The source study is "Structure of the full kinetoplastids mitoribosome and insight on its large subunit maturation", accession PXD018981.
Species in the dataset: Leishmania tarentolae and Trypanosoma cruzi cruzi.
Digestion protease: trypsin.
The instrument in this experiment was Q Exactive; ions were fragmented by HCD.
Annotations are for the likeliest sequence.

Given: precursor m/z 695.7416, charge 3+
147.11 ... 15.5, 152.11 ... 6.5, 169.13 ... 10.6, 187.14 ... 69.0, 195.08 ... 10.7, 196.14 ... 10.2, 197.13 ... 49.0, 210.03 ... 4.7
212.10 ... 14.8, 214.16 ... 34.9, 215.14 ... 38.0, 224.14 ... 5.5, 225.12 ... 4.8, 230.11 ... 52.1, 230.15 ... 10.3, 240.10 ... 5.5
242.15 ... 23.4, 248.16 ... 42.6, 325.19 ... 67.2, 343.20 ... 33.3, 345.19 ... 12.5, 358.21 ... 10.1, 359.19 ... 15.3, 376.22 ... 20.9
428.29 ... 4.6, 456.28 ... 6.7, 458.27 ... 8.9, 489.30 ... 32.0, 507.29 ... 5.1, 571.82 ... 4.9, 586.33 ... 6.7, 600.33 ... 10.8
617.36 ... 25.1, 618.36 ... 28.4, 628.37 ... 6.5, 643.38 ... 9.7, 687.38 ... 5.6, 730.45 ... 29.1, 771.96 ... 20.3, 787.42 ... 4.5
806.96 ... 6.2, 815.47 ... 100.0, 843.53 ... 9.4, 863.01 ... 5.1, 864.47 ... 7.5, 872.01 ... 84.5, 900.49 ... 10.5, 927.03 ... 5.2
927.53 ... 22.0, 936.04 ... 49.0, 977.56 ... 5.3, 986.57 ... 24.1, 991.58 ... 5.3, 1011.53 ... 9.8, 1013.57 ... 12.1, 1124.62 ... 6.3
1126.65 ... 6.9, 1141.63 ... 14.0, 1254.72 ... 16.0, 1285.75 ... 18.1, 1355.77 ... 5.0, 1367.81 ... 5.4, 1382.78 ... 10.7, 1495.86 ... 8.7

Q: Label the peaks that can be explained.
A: 147.11 [y1]; 187.14 [a2]; 197.13 [b2-18]; 212.10 [internal TQ-18]; 214.16 [internal QI-28]; 215.14 [b2]; 230.11 [internal TQ]; 230.15 [y2-18]; 242.15 [internal QI]; 248.16 [y2]; 325.19 [b3-18]; 343.20 [b3]; 345.19 [internal STR]; 358.21 [y3-18]; 359.19 [y3-17]; 376.22 [y3]; 428.29 [a4]; 456.28 [b4]; 458.27 [internal ISTR]; 489.30 [y4]; 600.33 [y5-17]; 617.36 [y5]; 643.38 [y11(2+)]; 730.45 [y6]; 771.96 [y13(2+)]; 806.96 [y14-17(2+)]; 815.47 [y14(2+)]; 843.53 [y7]; 863.01 [y15-18(2+)]; 872.01 [y15(2+)]; 927.03 [y16-18(2+)]; 927.53 [y16-17(2+)]; 936.04 [y16(2+)]; 986.57 [y17(2+)]; 1285.75 [y11]; 1355.77 [b12]

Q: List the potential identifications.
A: ITQISTRPPTFLLQLQTK
How sure: secure
Runners-up: none in contention

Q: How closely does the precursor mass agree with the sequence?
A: We calculate m/z 695.7404, so the error is +1.7 ppm.

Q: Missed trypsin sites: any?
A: No missed sites.

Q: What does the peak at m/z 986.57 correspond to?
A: Ion y17(2+) is the peak at m/z 986.57: the last 17 residues (TQISTRPPTFLLQLQTK), charge 2+.